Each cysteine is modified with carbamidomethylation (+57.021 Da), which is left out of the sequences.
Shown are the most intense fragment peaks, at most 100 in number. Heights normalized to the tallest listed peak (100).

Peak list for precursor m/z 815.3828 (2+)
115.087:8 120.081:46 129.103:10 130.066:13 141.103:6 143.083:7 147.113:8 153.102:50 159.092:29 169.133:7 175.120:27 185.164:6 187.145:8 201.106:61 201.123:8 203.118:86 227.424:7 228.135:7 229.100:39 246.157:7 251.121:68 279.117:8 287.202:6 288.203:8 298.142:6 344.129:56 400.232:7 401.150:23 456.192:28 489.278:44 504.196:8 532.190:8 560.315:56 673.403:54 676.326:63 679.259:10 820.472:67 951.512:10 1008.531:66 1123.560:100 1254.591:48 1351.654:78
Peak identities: 175.12 y1 +R; 246.16 y2 +A; 489.28 y5 +GSV; 560.32 y6 +A; 673.40 y7 +L; 820.47 y8 +F; 951.51 y9 +M; 1008.53 y10 +G; 1123.56 y11 +D; 1254.59 y12 +M; 1351.65 y13 +P; 676.33 y13(2+); 279.12 b2 +FM; 679.26 b6; 251.12 a2; 201.11 int. MP-28; 229.10 int. MP; 344.13 int. PMD; 401.15 int. PMDG; 532.19 int. PMDGM; 120.08 imm F
Best candidate: FMPMDGMFLAGSVAR
Probability: 99%
Modified residues: none
Monoisotopic mass: 1628.7513 Da
Precursor mass error: -0.2 ppm
Intensity explained: 74%
Backbone bonds with an ion: 11 of 14
Protein's organism: Paracoccus denitrificans
Observed mass: 1628.751 Da

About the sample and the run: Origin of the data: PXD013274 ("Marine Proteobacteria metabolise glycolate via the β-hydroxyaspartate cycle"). The biological source of the sample is Paracoccus denitrificans PD1222. Sample conditions: strain: PD1222; material: cells; time: mid-exponential phase; extract: SDS lysate, tryptic peptides (SP3). Digestion enzyme: trypsin. Instrument used: Q Exactive.